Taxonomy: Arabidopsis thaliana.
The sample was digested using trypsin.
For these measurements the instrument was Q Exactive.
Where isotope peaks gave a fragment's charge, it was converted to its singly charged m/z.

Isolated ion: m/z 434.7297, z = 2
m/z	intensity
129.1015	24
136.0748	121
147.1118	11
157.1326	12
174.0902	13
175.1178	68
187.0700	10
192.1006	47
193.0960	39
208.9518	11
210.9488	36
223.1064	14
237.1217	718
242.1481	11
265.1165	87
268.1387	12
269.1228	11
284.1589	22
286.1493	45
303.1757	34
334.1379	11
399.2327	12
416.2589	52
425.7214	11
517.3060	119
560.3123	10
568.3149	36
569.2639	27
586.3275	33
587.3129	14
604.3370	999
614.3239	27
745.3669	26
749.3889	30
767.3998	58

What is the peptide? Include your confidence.
TYSTIQR 99%

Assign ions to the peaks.
Imm-Y = 136.07; y1 = 175.12; a2 = 237.12; internal IQ = 242.15; b2 = 265.12; y2-NH3 = 286.15; y2 = 303.18; b3-H2O = 334.14; y3-NH3 = 399.23; y3 = 416.26; prec-H2O++ = 425.72; y4 = 517.31; y5-H2O = 586.33; y5-NH3 = 587.31; y5 = 604.34; y6-H2O = 749.39; y6 = 767.40

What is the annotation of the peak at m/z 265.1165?
The ion observed at m/z 265.1165 is b2. It represents the first 2 residues (TY), charge 1+.

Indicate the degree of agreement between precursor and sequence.
The calculated m/z comes out at 434.7298, for an error of -0.2 ppm.